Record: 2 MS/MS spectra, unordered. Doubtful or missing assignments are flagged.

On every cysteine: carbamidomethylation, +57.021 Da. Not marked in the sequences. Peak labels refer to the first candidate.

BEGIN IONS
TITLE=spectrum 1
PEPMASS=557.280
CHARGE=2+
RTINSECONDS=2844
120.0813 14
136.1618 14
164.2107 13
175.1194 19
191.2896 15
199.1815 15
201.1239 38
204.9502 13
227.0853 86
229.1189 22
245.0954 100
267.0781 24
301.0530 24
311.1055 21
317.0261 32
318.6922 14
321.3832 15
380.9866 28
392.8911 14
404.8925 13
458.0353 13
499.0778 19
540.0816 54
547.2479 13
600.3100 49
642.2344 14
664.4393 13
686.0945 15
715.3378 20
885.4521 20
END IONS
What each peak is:
mz,ion
175.1194,y1+
201.1239,a2+
229.1189,b2+
600.3100,y5+
715.3378,y6+
885.4521,y8+
Peptide: VEGLDPDNVR
Estimated confidence: 0.80
Competing matches: none of these (0.20)
Observed mass: 1112.545 Da

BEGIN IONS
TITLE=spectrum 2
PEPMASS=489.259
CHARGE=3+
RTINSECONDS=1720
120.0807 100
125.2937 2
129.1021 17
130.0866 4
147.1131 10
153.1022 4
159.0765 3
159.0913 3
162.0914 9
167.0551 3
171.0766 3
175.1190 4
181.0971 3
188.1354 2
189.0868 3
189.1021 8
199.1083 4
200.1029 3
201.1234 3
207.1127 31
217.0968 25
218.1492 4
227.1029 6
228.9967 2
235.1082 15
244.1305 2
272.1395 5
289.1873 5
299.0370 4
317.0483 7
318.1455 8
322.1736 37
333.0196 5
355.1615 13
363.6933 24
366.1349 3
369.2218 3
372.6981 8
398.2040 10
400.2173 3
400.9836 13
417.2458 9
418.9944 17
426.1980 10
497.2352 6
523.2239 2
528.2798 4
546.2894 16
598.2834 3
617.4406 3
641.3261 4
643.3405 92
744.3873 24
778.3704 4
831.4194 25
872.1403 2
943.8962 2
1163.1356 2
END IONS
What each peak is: no assignments
Peptide: none found
Observed mass: 1464.755 Da

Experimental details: The sample was sourced from Homo sapiens. Conditions of this sample: strain: LNCaP; material: nuclear lysate. The protease here was trypsin. The mass spectrometer used was Orbitrap Exploris 480, with HCD as the fragmentation method.